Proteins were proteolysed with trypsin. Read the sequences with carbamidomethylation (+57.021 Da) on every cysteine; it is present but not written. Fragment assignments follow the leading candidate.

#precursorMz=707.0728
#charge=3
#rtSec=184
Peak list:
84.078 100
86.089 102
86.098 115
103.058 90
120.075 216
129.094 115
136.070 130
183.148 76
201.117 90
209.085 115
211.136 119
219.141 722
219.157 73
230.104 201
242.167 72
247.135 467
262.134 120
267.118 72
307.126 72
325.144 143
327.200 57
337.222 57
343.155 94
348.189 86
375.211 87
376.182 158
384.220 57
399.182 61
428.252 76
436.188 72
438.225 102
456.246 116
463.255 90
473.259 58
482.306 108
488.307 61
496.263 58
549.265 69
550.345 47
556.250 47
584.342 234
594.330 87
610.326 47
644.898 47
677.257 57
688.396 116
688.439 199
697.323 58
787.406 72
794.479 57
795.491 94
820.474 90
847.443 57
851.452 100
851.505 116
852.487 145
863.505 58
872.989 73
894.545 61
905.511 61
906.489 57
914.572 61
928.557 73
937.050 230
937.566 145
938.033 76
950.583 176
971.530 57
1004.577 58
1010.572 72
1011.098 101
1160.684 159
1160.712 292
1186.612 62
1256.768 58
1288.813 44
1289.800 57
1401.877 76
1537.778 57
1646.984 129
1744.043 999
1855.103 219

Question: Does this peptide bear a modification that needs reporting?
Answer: None to report.

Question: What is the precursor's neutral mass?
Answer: 2118.197 Da, the result of (m/z minus 1.00728) times 3.

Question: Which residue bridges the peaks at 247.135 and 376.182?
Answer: Between the peaks lies a gap of 129.047, matching glutamate (E), for which the residue mass is 129.043.

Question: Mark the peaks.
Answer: 84.078 [imm K-NH3], 86.098 [imm L/I], 219.157 [a2], 247.135 [b2], 262.134 [y2], 348.189 [a3], 375.211 [y3], 376.182 [b3], 456.246 [int PGSTI], 463.255 [int IVYS], 488.307 [y4], 584.342 [int PGSTIK], 644.898 [y11++], 688.439 [y6], 795.491 [y14++], 851.505 [y7], 863.505 [y16-H2O++], 872.989 [b16++], 928.557 [y17-NH3++], 937.050 [y17++], 937.566 [y17++ 13C], 950.583 [y8], 1010.572 [y18++], 1160.684 [y10], 1288.813 [y11], 1289.800 [y11 13C], 1401.877 [y12], 1646.984 [y15], 1744.043 [y16], 1855.103 [y17-H2O]

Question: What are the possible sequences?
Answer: VFEPGSTIKPIVYSLLLDK
Probability correct: 99%
Competing matches: none close

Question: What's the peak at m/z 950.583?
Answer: The ion y8 gives the peak at m/z 950.583; it corresponds to the last 8 residues (VYSLLLDK), charge 1+.

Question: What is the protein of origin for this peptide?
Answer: Cell division protein FstI (BIZ48_02280, A0A1Q9JAI1, Helicobacter pylori), residues 322 to 340; the same sequence is also encoded elsewhere (other genes: 39).